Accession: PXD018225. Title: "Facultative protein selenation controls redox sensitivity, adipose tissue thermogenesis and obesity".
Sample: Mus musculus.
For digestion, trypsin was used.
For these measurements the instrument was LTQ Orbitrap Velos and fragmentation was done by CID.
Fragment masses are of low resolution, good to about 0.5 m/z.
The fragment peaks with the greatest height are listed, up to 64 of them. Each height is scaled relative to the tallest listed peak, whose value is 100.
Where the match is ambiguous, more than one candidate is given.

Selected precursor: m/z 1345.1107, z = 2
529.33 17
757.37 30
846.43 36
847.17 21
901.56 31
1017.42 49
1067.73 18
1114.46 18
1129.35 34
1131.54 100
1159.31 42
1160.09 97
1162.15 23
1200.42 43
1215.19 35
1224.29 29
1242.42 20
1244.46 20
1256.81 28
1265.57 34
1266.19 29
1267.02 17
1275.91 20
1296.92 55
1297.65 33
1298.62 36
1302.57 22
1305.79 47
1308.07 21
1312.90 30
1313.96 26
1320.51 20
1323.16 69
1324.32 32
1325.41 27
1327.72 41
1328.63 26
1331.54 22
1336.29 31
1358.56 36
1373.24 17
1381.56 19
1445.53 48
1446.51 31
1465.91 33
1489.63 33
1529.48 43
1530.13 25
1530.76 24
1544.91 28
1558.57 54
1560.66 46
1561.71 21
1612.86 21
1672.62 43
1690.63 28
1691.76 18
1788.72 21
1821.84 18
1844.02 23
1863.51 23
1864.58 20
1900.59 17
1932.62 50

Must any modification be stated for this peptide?
Yes, the following: a TMT 6/10/11-plex tag on the N-terminus, N-ethylmaleimide on C4, N-ethylmaleimide on C7 and N-ethylmaleimide on C19.

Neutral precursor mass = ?
Computed: 2688.207 Da. Method: (m/z − 1.00728) × 2.

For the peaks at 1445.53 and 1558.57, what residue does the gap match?
gap=113.04; residue=leucine or isoleucine (L/I); residue mass=113.08

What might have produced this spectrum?
1. [+229.1629]-EGIC[+125.0477]GSC[+125.0477]AMNINGGNTLAC[+125.0477]TR | 99%

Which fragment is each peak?
b3	529.33
b4	757.37
y9	1017.42
y10-17	1114.46
b7	1129.35
y10	1131.54
b8	1200.42
y11	1244.46
b9	1331.54
precursor-18(2+)	1336.29
y12	1358.56
b10	1445.53
b10 13C	1446.51
y13	1489.63
b11	1558.57
y14	1560.66
y14 13C	1561.71
b12	1672.62
y15	1788.72
y17	1932.62

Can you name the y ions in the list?
y9, y10, y11, y12, y13, y14, y15 and y17.

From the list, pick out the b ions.
b3, b4, b7, b8, b9, b10, b11 and b12.

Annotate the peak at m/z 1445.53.
At m/z 1445.53: b10, corresponding to the first 10 residues (EGICGSCAMN), charge 1+.